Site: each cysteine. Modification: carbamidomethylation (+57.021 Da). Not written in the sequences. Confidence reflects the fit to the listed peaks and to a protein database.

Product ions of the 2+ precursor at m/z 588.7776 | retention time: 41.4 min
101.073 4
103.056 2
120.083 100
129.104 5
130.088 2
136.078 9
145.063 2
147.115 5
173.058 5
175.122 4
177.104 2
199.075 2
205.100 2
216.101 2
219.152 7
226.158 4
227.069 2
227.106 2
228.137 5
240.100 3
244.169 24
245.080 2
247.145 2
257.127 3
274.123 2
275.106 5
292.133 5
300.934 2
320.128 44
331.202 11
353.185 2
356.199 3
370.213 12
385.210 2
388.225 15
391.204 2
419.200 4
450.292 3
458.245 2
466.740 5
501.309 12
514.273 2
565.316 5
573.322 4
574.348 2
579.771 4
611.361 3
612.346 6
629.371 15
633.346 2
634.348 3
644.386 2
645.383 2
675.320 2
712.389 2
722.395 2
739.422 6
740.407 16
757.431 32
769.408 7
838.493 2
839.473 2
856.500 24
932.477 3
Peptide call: EDYGFDFKR, very strong
Monoisotopic mass: 1175.5247 Da; Matched intensity: 31%
Matched peaks: 120.083: immonium F | 136.078: immonium Y | 175.122: y1 | 227.069: b2-H2O | 245.080: b2 | 385.210: y6²⁺ | 391.204: internal DFK | 450.292: y3 | 466.740: y7²⁺ | 565.316: y4 | 579.771: p-H2O²⁺ | 712.389: y5 | 769.408: y6 | 932.477: y7
Probably co-isolated: DGFVQQIGSPK (2+, m/z 588.32): 147.115: y1 | 173.058: b2 | 244.169: y2 | 320.128: b3 | 331.202: y3 | 388.225: y4 | 419.200: b4 | 501.309: y5 | 629.371: y6 | 675.320: b6 | 757.431: y7 | 856.500: y8

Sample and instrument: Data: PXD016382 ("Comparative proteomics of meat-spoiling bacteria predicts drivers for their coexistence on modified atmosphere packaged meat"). Sample details: material: bacterial cells; medium: meat simulation medium; time: exponential growth phase. Cleaved with trypsin. Acquisition details: instrument Q Exactive HF-X, fragmentation HCD.